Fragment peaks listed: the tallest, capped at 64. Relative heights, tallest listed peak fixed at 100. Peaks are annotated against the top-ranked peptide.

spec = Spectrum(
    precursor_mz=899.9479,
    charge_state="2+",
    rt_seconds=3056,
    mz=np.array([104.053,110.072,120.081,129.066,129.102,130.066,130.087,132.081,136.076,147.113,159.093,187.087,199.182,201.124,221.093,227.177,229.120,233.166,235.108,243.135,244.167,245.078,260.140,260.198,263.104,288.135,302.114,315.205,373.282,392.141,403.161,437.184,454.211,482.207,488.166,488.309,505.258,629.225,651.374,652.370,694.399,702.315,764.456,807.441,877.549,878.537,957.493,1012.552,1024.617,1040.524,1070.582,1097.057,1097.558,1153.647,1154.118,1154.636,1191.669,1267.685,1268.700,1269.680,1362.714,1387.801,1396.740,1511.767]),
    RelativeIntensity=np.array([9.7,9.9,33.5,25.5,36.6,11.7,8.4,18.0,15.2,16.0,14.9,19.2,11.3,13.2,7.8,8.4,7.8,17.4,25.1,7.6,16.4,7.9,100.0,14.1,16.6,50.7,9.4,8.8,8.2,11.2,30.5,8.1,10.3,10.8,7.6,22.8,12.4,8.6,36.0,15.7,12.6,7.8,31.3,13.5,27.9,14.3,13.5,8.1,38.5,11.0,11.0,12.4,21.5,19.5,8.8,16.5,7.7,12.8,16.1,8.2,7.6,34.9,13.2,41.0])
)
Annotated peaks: y1+ +K = 147.113; y2+ +L = 260.198; y3+ +I = 373.282; y4+ +D = 488.309; y5+ +Y = 651.374; y6+ +L = 764.456; y7+ +L = 877.549; y8+ +F = 1024.617; y9+ +E = 1153.647; y11+ +EN = 1396.740; y12+ +D = 1511.767; b2+ +TW = 288.135; b3+ +D = 403.161; y1-H2O+ = 129.102; y1-NH3+ = 130.087; b5-NH3+ = 629.225; a2+ = 260.140; internal-LL-CO = 199.182; internal-DI-CO = 201.124; internal-LL = 227.177; internal-DI = 229.120; internal-DE = 245.078; internal-WD = 302.114; internal-DENE = 488.166; immonium F = 120.081; immonium Y = 136.076; immonium W = 159.093
Assignment: TWDENEFLLYDILK
Posterior probability: 0.99
PTMs: none | Explained intensity: 56% | Bonds covered: 11 of 13 | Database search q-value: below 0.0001 | Precursor neutral mass: 1797.881 Da | Order not fixed by the main ion series: T1-W2, E4-N5

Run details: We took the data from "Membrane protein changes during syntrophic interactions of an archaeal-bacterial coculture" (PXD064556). Species listed for the study: Nitratidesulfovibrio vulgaris str. Hildenborough and Methanococcus maripaludis S2. enzyme=trypsin. The spectra come from Orbitrap Exploris 480, and fragmentation was by HCD.